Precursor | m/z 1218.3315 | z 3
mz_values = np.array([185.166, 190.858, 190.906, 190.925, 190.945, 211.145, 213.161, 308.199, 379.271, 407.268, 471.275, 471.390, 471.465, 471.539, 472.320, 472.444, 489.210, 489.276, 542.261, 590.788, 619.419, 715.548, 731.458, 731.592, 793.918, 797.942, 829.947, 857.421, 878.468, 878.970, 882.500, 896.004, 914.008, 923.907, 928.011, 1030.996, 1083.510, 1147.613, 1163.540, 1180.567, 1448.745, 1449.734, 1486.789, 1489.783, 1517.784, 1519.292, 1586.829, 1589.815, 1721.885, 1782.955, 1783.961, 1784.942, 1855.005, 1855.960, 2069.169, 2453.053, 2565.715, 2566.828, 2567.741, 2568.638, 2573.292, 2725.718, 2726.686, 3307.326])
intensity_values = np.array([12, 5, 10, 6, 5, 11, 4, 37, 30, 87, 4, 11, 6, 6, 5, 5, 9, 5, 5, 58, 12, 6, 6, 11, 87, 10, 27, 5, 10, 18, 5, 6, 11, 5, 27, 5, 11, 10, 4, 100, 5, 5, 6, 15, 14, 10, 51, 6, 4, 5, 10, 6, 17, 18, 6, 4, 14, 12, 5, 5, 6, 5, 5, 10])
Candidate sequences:
  LVPPLVPQRPAQGLM(ox)QEPVPPLVPPEHSELSER 0.90
PTMs: oxidation on M15
Monoisotopic mass: 3651.9447 Da
Mass error: +7.7 ppm
Explained intensity: 60%
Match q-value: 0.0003
From protein: Structure-specific endonuclease subunit SLX4 (SLX4, Q8IY92)
Residues: 550-582
Measured neutral mass: 3651.973 Da
Residues the ladder does not order: L1-V2, L5-V6, P7-E17, P18-V19, P21-V23, P25-E26, H27-R33
What each peak is: a2 = 185.166, int(PL) = 211.145, b2 = 213.161, int(PPL) = 308.199, a4 = 379.271, b4 = 407.268, y9++ = 542.261, y10++ = 590.788, b6 = 619.419, y14++ = 793.918, y7 = 857.421, y9 = 1083.510, y31+++ = 1147.613, y10-NH3 = 1163.540, y10 = 1180.567, y13 = 1489.783, y27++ = 1517.784, y14 = 1586.829, y16 = 1782.955, y16 13C = 1783.961

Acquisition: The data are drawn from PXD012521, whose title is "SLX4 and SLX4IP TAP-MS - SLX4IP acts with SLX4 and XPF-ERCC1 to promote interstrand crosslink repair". Organism of origin: Homo sapiens. Experimental condition: strain: HEK293T; material: cells; treatment: mitomycin C; dose: 100 ng/ml; time: 24 h; extract: tandem affinity purification (streptavidin and S-protein beads). Cleaved with trypsin. Tandem mass spectra were obtained on Q Exactive by means of HCD fragmentation.